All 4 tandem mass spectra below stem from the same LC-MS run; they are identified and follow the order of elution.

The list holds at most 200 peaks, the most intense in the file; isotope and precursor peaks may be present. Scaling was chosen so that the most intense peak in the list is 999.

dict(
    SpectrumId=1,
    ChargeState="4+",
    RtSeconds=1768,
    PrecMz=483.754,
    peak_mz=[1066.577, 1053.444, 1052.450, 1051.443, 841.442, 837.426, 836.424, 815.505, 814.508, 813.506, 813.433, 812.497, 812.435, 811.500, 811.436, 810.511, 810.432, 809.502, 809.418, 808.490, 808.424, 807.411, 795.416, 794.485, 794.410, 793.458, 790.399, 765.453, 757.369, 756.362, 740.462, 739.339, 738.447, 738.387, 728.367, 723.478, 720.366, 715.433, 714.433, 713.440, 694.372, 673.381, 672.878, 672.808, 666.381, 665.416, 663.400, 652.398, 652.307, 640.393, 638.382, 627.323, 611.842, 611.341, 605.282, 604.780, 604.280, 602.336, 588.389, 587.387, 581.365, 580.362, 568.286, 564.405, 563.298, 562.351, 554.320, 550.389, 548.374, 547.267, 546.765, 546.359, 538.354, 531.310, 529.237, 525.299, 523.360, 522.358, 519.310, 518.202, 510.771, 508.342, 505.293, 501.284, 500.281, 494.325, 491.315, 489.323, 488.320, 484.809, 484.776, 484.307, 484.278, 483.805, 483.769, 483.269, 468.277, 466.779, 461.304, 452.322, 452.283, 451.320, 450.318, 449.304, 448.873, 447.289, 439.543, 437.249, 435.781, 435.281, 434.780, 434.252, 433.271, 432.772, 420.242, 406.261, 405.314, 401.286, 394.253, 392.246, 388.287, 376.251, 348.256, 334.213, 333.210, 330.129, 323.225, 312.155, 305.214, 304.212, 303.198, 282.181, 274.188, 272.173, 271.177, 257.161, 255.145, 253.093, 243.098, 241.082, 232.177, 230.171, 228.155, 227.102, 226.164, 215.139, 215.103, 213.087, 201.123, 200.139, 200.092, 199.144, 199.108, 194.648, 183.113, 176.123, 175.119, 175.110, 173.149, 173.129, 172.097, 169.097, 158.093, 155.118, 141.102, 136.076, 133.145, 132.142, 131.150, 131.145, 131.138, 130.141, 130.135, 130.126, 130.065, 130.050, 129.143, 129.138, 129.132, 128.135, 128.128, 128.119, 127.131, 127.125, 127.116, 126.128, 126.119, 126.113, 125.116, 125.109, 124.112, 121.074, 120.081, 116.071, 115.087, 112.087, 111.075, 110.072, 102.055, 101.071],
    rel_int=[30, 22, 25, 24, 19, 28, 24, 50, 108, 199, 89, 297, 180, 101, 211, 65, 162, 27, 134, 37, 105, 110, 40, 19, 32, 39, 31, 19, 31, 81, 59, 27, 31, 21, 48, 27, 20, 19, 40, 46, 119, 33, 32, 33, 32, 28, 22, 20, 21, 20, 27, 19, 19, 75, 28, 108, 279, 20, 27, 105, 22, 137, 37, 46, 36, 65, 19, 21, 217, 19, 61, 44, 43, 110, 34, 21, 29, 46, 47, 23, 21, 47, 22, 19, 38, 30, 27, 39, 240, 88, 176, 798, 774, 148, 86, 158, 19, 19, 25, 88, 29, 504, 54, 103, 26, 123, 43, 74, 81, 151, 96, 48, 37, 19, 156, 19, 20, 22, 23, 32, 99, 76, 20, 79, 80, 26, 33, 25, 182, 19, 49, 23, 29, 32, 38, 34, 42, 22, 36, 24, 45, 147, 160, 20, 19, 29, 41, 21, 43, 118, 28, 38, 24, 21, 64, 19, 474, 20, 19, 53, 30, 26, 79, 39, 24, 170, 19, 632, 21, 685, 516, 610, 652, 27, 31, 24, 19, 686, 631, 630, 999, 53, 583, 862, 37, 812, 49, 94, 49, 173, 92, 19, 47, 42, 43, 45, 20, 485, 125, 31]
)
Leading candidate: (tmtpro)-EESRGNDDHVSLIR selected as M+1
Match probability: 99%
Chemical formula: C73[13C]7H132N24[15N]2O29
Intensity explained: 51%
Fragment matches:
mz,ion
128.128,reporter ion
127.125,reporter ion
126.128,reporter ion
129.138,reporter ion
131.145,reporter ion
130.135,reporter ion
132.142,reporter ion
129.132,reporter ion
128.135,reporter ion
130.141,reporter ion
127.131,reporter ion
131.138,reporter ion
110.072,imm H
175.119,y1
604.280,b8(2+)
488.320,y4
305.214,intact tag
420.242,y7(2+)
102.055,imm E
604.780,b8(2+) M+1
587.387,y5
158.093,y1-17
437.249,int. HVSL
546.765,b7(2+)
126.119,reporter ion
434.252,b1
112.087,imm R-17
489.323,y4 M+1
271.177,y2-17
563.298,b2
672.808,b9(2+)
605.282,b8(2+) M+2
588.389,y5 M+1
448.873,b9(3+)
401.286,y3
131.150,reporter ion
111.075,imm H M+1
547.267,b7(2+) M+1
133.145,reporter ion
176.123,y1 M+1
406.261,a1
129.143,reporter ion

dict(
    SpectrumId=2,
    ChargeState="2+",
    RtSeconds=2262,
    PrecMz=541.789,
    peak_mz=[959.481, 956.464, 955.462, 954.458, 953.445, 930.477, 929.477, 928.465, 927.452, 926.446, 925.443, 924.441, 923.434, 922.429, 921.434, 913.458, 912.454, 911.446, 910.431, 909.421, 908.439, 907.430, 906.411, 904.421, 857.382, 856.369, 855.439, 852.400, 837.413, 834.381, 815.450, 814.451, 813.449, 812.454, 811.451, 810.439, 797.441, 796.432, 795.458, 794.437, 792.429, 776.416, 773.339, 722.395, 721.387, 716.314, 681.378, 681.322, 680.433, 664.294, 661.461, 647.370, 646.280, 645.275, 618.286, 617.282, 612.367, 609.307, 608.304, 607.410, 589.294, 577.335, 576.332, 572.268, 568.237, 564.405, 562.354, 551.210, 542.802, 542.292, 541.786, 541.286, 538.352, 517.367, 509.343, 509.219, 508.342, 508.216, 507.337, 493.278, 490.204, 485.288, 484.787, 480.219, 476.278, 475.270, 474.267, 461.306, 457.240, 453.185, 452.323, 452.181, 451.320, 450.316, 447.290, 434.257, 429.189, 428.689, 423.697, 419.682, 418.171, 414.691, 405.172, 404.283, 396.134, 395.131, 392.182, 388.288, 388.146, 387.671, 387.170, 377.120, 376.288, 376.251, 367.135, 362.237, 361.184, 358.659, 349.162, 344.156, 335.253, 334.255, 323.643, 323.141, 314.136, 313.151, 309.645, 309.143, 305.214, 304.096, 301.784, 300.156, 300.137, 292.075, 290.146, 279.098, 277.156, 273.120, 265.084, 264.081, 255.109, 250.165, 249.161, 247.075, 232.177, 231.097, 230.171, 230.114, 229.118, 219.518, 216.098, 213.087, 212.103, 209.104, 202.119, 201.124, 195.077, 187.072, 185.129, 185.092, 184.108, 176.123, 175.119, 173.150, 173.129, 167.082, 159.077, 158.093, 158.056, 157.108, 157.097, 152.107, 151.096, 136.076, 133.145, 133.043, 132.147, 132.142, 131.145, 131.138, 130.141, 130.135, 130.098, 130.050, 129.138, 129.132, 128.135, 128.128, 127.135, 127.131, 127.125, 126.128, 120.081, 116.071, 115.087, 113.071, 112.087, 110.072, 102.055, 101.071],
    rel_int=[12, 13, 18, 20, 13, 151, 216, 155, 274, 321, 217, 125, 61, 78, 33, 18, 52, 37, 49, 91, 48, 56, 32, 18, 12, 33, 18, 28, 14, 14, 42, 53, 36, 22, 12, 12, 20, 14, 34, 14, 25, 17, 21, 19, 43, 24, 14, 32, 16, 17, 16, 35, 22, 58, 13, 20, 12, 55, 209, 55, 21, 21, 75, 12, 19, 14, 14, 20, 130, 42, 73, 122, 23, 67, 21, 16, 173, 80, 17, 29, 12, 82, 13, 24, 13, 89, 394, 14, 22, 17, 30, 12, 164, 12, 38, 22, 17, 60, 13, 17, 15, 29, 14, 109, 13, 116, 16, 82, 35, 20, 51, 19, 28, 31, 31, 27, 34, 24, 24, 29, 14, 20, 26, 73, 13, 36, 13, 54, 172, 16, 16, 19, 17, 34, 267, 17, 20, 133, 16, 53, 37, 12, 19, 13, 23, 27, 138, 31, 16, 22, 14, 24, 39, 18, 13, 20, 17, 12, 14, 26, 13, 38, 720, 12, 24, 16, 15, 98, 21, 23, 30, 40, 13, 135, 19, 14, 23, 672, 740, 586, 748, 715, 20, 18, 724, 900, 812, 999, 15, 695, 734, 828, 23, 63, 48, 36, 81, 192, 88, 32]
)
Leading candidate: (tmtpro)-GMDLADR selected as M+1
Match probability: 99%
Chemical formula: C38[13C]7H77N11[15N]2O15S
Intensity explained: 65%
Fragment matches:
mz,ion
128.128,reporter ion
129.132,reporter ion
126.128,reporter ion
128.135,reporter ion
130.141,reporter ion
131.145,reporter ion
127.125,reporter ion
129.138,reporter ion
175.119,y1
130.135,reporter ion
127.131,reporter ion
132.142,reporter ion
131.138,reporter ion
474.267,y4
290.146,y2
608.304,b3
305.214,intact tag
273.120,y2-17
541.286,precursor(2+)
158.093,y1-17
475.270,y4 M+1
112.087,imm R-17
541.786,precursor(2+) M+1
609.307,b3 M+1
721.387,b4
542.292,precursor(2+) M+2
176.123,y1 M+1
361.184,y3
344.156,y3-17
493.278,b2
362.237,b1
792.429,b5
132.147,reporter ion
157.108,y1-18
457.240,y4-17
589.294,y5
133.145,reporter ion
722.395,b4 M+1
300.156,int. DLA
127.135,reporter ion
476.278,y4 M+2
572.268,y5-17

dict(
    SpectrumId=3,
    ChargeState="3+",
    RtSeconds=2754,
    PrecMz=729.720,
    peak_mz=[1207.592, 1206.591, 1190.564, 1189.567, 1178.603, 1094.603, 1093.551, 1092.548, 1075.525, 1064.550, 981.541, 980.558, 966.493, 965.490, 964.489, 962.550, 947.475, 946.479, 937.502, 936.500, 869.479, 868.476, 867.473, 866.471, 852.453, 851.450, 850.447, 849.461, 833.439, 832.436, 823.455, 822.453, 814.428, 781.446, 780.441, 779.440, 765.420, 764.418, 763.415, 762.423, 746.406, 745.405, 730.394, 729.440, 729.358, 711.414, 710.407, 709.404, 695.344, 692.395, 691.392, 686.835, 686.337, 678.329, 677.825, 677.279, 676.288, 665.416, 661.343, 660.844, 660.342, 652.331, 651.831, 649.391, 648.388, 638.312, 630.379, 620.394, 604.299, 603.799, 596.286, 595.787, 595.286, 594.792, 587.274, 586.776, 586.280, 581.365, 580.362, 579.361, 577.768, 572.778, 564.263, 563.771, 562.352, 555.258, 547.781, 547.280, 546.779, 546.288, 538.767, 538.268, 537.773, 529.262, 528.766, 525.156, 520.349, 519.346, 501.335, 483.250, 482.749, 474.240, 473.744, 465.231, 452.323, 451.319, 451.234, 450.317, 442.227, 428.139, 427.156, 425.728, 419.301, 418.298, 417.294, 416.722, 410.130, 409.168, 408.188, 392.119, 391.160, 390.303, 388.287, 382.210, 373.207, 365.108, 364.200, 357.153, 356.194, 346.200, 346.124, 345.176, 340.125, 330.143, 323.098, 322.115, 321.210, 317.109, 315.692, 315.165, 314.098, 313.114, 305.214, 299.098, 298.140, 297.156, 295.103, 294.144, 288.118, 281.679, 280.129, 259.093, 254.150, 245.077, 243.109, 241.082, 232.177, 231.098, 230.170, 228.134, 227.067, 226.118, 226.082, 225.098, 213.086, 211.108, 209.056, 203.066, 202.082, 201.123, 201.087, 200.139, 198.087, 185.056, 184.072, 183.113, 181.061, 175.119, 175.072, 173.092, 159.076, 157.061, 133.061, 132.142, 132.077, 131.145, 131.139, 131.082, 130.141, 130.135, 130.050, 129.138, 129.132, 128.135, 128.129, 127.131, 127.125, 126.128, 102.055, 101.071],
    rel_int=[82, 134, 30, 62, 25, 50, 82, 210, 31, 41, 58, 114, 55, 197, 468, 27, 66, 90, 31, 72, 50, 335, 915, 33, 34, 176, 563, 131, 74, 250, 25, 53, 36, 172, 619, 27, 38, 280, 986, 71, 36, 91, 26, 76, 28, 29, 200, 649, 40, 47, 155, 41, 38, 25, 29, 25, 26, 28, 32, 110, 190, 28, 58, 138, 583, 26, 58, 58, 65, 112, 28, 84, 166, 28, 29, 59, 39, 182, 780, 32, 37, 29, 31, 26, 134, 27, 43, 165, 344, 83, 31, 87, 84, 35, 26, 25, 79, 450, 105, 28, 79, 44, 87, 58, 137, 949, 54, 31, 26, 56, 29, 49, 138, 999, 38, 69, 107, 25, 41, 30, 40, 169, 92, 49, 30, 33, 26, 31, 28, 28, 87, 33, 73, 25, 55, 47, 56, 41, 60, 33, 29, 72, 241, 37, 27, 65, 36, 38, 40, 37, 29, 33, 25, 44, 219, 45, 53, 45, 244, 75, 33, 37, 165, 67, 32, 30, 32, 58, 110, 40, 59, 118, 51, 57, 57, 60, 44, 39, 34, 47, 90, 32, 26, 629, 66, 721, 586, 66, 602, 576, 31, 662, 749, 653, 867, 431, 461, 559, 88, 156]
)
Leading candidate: (tmtpro)-ITEDSNQNLSAEEK(tmtpro) selected as M+1
Match probability: 99%
Chemical formula: C79[13C]14H154N20[15N]4O35
Intensity explained: 82%
Fragment matches:
mz,ion
418.298,b1
763.415,b4
451.319,y1
867.473,y5
128.129,reporter ion
580.362,y2
129.132,reporter ion
131.145,reporter ion
129.138,reporter ion
128.135,reporter ion
709.404,y3
132.142,reporter ion
780.441,y4
130.141,reporter ion
131.139,reporter ion
648.388,b3
130.135,reporter ion
850.447,b5
126.128,reporter ion
964.489,b6
127.125,reporter ion
519.346,b2
127.131,reporter ion
868.476,y5 M+1
764.418,b4 M+1
832.436,b5-18
305.214,intact tag
243.109,int. NQ
1092.548,b7
710.407,y3 M+1
965.490,b6 M+1
660.342,y9-17(2+)
581.365,y2 M+1
851.450,b5 M+1
781.446,y4 M+1
390.303,a1
101.071,imm Q
691.392,y3-18
419.301,b1 M+1
649.391,b3 M+1
452.323,y1 M+1
1206.591,b8
562.352,y2-18
849.461,y5-18
200.139,int. NL-28
980.558,y6
202.082,int. SN
660.844,y9-17(2+) M+1
501.335,b2-18
745.405,b4-18
159.076,int. SA
946.479,b6-18
102.055,imm E
346.124,int. TED
1207.592,b8 M+1
1093.551,b7 M+1
520.349,b2 M+1
228.134,int. NL
833.439,b5-18 M+1
936.500,a6
131.082,int. SA-28
947.475,b6-18 M+1
297.156,int. NLS-18
1189.567,b8-17
183.113,int. LS-18
201.087,int. AE
203.066,int. DS
620.394,a3
630.379,b3-18
184.072,int. SN-18
185.056,int. DS-18
966.493,b6 M+2
822.453,a5
1094.603,y7
869.479,y5 M+2
425.728,y5-17(2+)
382.210,y4-17(2+)
173.092,int. AE-28
692.395,y3-18 M+1
241.082,int. EE-18
231.098,int. TE
245.077,int. ED
1064.550,a7
317.109,int. DSN
288.118,int. SAE
201.123,int. LS
765.420,b4 M+2
299.098,int. DSN-18
281.679,y2-18(2+)
746.406,b4-18 M+1
175.072,int. DS-28
852.453,b5 M+2
259.093,int. EE
315.165,int. NLS
227.067,int. ED-18
661.343,y9-17(2+) M+2
213.086,int. TE-18
937.502,a6 M+1
1075.525,b7-17
357.153,int. NQN
1190.564,b8-17 M+1
711.414,y3 M+2
356.194,int. QNL
346.200,y3-18(2+)
962.550,y6-18
330.143,int. SNQ
1178.603,a8
823.455,a5 M+1

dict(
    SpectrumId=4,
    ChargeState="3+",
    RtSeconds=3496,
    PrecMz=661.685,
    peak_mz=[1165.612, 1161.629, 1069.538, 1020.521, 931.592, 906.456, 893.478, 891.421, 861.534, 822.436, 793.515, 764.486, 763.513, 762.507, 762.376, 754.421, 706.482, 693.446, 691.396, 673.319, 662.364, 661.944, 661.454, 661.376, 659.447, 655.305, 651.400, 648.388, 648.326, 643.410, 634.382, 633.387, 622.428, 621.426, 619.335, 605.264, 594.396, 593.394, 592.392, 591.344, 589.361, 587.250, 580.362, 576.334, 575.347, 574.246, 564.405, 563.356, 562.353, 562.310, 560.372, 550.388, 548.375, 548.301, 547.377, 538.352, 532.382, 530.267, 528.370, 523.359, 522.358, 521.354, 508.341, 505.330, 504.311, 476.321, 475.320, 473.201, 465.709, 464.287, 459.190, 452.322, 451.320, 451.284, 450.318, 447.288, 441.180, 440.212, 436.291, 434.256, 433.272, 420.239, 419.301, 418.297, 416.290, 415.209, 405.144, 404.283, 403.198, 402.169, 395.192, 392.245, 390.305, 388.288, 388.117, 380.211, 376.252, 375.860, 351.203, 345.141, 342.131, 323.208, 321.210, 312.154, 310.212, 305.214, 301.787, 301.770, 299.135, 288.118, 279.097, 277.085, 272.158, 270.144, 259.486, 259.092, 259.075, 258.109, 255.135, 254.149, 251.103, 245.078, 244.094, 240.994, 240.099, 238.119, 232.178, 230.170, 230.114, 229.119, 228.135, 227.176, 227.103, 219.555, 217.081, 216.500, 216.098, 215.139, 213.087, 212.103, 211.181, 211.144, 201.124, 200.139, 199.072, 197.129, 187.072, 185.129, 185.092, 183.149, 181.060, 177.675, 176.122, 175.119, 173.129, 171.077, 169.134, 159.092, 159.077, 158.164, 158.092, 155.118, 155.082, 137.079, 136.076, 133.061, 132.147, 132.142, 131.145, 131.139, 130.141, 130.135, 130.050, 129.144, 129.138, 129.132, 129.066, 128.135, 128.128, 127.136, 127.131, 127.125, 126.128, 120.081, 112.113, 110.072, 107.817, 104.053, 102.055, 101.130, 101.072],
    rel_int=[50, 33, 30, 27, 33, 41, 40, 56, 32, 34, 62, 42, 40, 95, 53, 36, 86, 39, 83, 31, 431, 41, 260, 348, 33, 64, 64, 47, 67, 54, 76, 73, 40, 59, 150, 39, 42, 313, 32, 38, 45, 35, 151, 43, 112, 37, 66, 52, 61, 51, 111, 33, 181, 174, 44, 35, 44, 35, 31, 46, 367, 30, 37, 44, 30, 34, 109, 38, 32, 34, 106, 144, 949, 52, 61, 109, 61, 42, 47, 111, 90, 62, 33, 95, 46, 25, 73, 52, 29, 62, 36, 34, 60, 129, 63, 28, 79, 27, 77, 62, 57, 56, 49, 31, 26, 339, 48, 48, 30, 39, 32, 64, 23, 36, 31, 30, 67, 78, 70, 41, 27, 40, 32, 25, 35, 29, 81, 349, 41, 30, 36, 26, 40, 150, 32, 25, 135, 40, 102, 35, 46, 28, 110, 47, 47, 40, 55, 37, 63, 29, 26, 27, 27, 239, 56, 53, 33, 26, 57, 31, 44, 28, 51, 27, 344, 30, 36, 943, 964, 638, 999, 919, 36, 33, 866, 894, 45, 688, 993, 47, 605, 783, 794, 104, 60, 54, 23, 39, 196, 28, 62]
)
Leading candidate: TNEQTVQEM(ox)LSLAAK(tmtpro)
Match probability: 99%
Chemical formula: C77[13C]7H144N20[15N]2O30S
Intensity explained: 58%
Fragment matches:
mz,ion
130.141,reporter ion
128.128,reporter ion
131.145,reporter ion
451.320,y1
132.142,reporter ion
130.135,reporter ion
129.132,reporter ion
129.138,reporter ion
126.128,reporter ion
127.125,reporter ion
128.135,reporter ion
131.139,reporter ion
127.131,reporter ion
522.358,y2
305.214,intact tag
593.394,y3
102.055,imm E
452.322,y1 M+1
216.098,b2
706.482,y4
405.144,int. QEM(ox)
655.305,b6-18
101.072,imm Q
345.141,b3
793.515,y5
199.072,b2-17
127.136,reporter ion
523.359,y2 M+1
505.330,y2-17
594.396,y3 M+1
254.149,int. SLA-18
104.053,imm M
473.201,b4
574.246,b5
132.147,reporter ion
129.144,reporter ion
673.319,b6
272.158,int. SLA

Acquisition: The sample was sourced from Arabidopsis thaliana. Sample details: material: seedlings; medium: MS solid medium. Digestion: trypsin. The measurements used Q Exactive HF as the mass spectrometer and HCD for fragmentation.